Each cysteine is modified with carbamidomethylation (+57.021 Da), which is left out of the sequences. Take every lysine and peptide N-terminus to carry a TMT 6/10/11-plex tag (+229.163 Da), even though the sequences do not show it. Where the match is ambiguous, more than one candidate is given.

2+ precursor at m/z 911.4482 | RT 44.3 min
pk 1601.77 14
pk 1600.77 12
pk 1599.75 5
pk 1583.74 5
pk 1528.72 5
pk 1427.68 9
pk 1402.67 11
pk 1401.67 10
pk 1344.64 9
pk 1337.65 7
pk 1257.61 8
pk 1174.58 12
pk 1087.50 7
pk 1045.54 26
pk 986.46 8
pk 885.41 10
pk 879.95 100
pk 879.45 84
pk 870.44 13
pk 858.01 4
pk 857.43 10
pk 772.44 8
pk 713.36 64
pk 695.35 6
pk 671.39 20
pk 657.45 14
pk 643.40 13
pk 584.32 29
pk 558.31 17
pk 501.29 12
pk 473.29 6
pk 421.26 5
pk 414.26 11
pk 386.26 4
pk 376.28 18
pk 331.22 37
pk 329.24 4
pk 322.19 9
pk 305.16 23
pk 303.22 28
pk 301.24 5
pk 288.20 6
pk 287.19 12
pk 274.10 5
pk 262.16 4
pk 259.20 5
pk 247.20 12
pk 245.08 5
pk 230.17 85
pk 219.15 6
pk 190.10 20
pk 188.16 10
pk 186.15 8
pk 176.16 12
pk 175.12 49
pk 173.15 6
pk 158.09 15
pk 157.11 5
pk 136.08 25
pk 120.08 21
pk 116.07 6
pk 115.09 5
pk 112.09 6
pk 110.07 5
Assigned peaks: {"prec-CH4SO++ isotope": 879.95, "cleaved tag": 230.17, "prec-CH4SO++": 879.45, "y5": 713.36, "y1": 175.12, "b1": 331.22, "y4": 584.32, "a1": 303.22, "b9-CH4SO": 1045.54, "imm Y": 136.08, "y2-NH3": 305.16, "imm F": 120.08, "b5-CH4SO": 671.39, "b4-CH4SO": 558.31, "y1-NH3": 158.09, "b10-CH4SO": 1174.58, "b3-CH4SO": 501.29, "b2-CH4SO": 414.26, "y7": 885.41, "y13-CH4SO": 1427.68, "y2": 322.19, "y12": 1344.64, "y11": 1257.61, "b6-CH4SO": 772.44, "y8": 986.46, "b11-CH4SO": 1337.65, "y9": 1087.50, "y5-H2O": 695.35, "imm R-NH3": 112.09, "int. TGD": 274.10, "y3": 421.26, "y1-H2O": 157.11}
Candidate: TM[Oxidation]SGLTTGDEYVFR (prob. 0.99)
Chemical formula: C76[13C]4H125N18[15N]O27S; Share of listed intensity explained: 74%; Bonds covered: 11 of 13; Protein: Titin (Ttn, A2ASS6); Protein positions: 27932-27945; Observed mass: 1820.882 Da; Cleavage: one end was not made by the enzyme; Order not fixed by the main ion series: G4-L5, G8-D9

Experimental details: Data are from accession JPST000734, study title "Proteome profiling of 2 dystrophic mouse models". The sample analysed here came from Mus musculus. Conditions of this sample: strain: C57BL/6 background; material: tibialis anterior muscle; health: mixed: healthy and Duchenne muscular dystrophy models; time: 16 weeks of age; multiplexed genotypes: wild type, mdx, mdx52 (3 mice each); fraction: IEF fraction 38. Proteins were subjected to digestion with trypsin. These are HCD spectra acquired on Q Exactive.